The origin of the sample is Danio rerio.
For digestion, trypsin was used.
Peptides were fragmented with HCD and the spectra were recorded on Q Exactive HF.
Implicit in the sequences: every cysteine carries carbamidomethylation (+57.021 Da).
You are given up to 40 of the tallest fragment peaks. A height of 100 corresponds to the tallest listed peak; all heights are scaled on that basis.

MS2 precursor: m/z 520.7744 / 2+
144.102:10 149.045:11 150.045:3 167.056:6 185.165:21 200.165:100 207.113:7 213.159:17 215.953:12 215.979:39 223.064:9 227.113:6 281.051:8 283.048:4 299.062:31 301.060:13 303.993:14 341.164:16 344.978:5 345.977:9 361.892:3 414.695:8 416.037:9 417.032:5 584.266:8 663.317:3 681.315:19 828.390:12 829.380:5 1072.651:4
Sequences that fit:
- LVFPIEDHA	0.99
PTMs: none; Error: +0.4 ppm; Intensity explained: 26%; Bonds covered: 4 of 8; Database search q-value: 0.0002; Organism: Danio rerio
Peak assignments:
ion	m/z
a2	185.165
b2	213.159
y2	227.113
y6^2+	341.164
y7^2+	414.695
y5	584.266
y6-18	663.317
y6	681.315
y7	828.390